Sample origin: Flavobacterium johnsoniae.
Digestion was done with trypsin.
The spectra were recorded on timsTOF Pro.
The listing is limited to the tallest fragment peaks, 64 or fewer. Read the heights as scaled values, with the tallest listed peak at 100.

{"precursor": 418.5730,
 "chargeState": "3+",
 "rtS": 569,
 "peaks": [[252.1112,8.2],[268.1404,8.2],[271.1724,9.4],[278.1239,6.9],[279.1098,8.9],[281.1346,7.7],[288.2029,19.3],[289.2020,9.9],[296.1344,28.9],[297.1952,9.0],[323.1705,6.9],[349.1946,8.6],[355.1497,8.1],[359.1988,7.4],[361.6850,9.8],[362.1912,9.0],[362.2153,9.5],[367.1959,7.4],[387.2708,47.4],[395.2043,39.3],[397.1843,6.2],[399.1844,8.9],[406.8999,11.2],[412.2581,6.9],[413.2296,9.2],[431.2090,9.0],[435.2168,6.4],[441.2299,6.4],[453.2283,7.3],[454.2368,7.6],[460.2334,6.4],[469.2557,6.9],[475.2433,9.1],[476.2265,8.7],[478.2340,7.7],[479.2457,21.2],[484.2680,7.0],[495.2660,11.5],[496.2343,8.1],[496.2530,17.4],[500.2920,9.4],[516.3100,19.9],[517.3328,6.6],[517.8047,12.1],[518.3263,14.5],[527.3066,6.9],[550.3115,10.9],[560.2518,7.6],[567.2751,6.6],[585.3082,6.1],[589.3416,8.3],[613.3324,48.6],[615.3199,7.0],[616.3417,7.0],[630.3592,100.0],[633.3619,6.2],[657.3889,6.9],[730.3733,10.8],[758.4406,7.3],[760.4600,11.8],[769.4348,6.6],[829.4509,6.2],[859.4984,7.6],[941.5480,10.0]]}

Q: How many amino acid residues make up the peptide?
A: It has 11 residues.

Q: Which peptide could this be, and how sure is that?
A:
1. HGTVTKNEVIR (99%)

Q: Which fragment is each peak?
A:
  268.14 a3
  271.17 y2-NH3
  278.12 b3-H2O
  288.20 y2
  296.13 b3
  387.27 y3
  395.20 b4
  475.24 b9-NH3^2
  478.23 b5-H2O
  496.25 b5
  516.31 y4
  550.31 y10-NH3^2
  613.33 y5-NH3
  630.36 y5
  758.44 y6
  859.50 y7
  941.55 y8-NH3

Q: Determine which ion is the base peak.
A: Peak at m/z 630.3592, assigned y5: the last 5 residues (NEVIR), charge 1+.